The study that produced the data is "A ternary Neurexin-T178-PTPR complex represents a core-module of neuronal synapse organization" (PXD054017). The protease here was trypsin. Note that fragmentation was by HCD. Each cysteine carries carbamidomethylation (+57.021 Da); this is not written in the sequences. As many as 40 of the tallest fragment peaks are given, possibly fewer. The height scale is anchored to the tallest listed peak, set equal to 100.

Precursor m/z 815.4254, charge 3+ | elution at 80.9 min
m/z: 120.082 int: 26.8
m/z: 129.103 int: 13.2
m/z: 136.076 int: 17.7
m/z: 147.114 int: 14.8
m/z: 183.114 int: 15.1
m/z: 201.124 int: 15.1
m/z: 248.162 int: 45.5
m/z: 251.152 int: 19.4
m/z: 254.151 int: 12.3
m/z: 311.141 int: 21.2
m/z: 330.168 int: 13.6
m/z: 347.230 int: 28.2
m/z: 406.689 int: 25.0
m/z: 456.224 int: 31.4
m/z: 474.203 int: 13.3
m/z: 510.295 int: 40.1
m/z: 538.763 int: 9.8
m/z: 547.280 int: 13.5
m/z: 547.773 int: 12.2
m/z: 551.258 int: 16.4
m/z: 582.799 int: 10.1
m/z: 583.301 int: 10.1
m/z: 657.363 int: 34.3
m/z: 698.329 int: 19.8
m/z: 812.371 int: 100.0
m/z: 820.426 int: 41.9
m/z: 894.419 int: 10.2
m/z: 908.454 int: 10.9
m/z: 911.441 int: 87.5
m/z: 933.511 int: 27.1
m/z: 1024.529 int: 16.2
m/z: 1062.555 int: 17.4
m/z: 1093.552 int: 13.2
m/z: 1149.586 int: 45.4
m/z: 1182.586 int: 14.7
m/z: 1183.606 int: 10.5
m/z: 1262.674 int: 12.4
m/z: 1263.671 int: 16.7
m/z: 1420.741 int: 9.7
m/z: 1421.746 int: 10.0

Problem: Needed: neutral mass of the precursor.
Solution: Taking the proton mass 1.00728 off the m/z and then multiplying by 3 gives 2443.254 Da.

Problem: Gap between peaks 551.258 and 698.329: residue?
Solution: Here the gap is 147.071, a match for phenylalanine (F) with its residue mass of 147.068.

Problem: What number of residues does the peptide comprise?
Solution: A total of 21 residues.

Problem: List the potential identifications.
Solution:
1. LHANDFNVLSALSELYFYVTK (firm)

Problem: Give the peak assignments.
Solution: 147.114: y1 | 248.162: y2 | 347.230: y3 | 510.295: y4 | 657.363: y5 | 820.426: y6 | 933.511: y7 | 1062.555: y8 | 1149.586: y9 | 1262.674: y10 | 1420.741: y12 | 251.152: b2 | 551.258: b5 | 698.329: b6 | 812.371: b7 | 406.689: b7(2+) | 911.441: b8 | 456.224: b8(2+) | 1024.529: b9 | 1182.586: b11 | 129.103: y1-H2O | 894.419: b8-NH3 | 1093.552: b10-H2O | 547.280: b10-H2O(2+) | 547.773: b10-NH3(2+) | 582.799: b11-H2O(2+) | 183.114: int(LS-H2O) | 201.124: int(LS) | 311.141: int(YF) | 330.168: int(LSE) | 474.203: int(YFY) | 120.082: F immonium | 136.076: Y immonium | 583.301: b11-H2O(2+) iso1 | 1263.671: y10 iso1 | 1421.746: y12 iso1